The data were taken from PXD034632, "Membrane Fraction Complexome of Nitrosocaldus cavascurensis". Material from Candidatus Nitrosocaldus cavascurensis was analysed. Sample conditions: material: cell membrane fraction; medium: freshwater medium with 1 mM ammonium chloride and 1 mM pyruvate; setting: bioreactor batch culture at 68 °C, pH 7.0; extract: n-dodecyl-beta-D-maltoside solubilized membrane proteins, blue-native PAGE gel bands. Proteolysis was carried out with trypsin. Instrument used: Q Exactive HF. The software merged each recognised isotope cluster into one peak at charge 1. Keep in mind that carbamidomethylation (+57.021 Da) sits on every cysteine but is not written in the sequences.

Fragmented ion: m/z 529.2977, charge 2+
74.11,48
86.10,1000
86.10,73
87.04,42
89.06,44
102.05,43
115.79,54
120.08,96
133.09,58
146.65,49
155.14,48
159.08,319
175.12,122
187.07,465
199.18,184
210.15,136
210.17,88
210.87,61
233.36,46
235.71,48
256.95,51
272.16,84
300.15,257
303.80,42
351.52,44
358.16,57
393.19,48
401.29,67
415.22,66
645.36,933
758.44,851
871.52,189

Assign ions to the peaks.
86.10,Imm-L/I
102.05,Imm-E
159.08,a2
175.12,y1
187.07,b2
272.16,a3
300.15,b3
358.16,IDE internal
401.29,y3
645.36,y5
758.44,y6
871.52,y7

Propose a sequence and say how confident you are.
DALIDELIR - high

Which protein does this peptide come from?
Fe-S oxidoreductase (NCAV_1372, A0A2K5ASA9), residues 226 to 234.